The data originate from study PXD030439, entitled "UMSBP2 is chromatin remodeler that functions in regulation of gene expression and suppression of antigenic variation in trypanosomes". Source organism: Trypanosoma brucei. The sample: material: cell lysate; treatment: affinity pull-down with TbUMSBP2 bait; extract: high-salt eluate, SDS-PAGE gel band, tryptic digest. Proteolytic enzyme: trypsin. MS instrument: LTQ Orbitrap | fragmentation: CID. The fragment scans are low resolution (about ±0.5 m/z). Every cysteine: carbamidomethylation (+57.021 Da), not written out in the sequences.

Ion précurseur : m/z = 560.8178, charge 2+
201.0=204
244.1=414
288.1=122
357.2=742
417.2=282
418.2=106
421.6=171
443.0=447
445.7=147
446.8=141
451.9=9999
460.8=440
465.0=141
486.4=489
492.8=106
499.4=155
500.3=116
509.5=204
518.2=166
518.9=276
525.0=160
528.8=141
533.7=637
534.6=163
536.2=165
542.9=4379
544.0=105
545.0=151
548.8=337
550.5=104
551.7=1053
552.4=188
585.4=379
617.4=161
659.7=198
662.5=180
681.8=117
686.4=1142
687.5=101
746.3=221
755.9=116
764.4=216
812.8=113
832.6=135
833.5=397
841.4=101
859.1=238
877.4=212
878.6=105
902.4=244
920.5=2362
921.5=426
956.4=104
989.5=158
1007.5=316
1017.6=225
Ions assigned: 201.0 = b2; 244.1 = y2; 357.2 = y3; 451.9 = y8-H2O^2; 460.8 = y8^2; 486.4 = y4; 551.7 = precursor-H2O^2; 585.4 = y5; 686.4 = y6; 687.5 = y6 isotope; 746.3 = b7-H2O; 764.4 = b7; 833.5 = y7; 877.4 = b8; 878.6 = b8 isotope; 920.5 = y8; 921.5 = y8 isotope; 1007.5 = y9
Best match: LSSFTVELPK (confidence 99%)
Monoisotopic mass: 1119.6176 Da
Precursor mass error: +3.1 ppm
Intensity explained: 63%
Bonds covered: 8 of 9
From protein: Eukaryotic peptide chain release factor subunit 1 (ERF1, Q9NAX8)
Protein positions: 170-179
Observed mass: 1119.621 Da